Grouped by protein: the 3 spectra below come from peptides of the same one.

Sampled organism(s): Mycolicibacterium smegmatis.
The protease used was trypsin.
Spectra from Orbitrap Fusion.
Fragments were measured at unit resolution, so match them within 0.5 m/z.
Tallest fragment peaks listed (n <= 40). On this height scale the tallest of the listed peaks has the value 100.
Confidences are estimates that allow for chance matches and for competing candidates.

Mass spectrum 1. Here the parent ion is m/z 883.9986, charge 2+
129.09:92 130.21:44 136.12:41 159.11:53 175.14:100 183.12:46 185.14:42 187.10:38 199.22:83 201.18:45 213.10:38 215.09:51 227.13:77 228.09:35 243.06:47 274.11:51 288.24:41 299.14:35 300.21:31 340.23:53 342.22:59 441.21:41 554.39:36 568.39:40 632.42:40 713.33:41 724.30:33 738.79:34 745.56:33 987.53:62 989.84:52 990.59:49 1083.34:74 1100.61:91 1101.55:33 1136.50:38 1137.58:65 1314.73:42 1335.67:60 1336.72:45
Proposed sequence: LIILDVPDDKIDELR
Estimated confidence: 0.99
Explained peaks: y1 at 175.14; y9 at 1100.61; a2 at 199.22; b2 at 227.13; b3 at 340.23; y11 at 1314.73; y2 at 288.24; b5 at 568.39; y9 isotope at 1101.55

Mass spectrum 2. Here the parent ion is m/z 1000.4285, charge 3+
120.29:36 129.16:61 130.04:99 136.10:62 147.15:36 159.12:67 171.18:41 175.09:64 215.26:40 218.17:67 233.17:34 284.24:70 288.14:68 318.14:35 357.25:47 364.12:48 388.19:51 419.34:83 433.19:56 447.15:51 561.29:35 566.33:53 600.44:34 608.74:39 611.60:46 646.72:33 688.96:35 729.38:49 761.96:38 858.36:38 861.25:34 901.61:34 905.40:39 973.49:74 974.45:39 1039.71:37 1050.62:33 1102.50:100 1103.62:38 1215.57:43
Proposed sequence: KPGYDGTWTGDENTDM[+15.9949]LEDEYFMLR
Estimated confidence: 0.99
Explained peaks: y8 at 1102.50; y3 at 419.34; y7 at 973.49; y2 at 288.14; Imm-W at 159.12; y1 at 175.09; Imm-Y at 136.10; y4 at 566.33; y5 at 729.38; y9 at 1215.57; b8 at 905.40; y7 isotope at 974.45; y6 at 858.36; y8 isotope at 1103.62; b14++ at 761.96; b5 at 561.29

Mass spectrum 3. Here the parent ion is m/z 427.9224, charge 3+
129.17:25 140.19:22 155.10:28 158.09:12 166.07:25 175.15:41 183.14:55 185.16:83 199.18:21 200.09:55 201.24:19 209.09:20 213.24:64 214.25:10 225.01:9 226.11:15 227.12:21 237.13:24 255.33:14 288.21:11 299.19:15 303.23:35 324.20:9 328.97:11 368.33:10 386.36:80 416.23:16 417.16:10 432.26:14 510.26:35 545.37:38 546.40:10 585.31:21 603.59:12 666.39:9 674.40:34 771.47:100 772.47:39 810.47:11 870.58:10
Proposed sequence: AQVLVPELEKR
Estimated confidence: 0.99
Explained peaks: y6 at 771.47; y6++ at 386.36; b2-NH3 at 183.14; b2 at 200.09; y1 at 175.15; y6 isotope at 772.47; y4 at 545.37; y2 at 303.23; y5 at 674.40; b3 at 299.19; y3 at 432.26; y1-NH3 at 158.09; y7 at 870.58; y4 isotope at 546.40

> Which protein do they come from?
assimilatory sulfite reductase (ferredoxin) (MSMEI_4414, I7FQ98).

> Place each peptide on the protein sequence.
KPGYDGTWTGDENTDMLEDEYFMLR (88-112), LIILDVPDDKIDELR (396-410), AQVLVPELEKR (449-459).

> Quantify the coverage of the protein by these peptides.
Covered: 51 of 569 residues = 9%.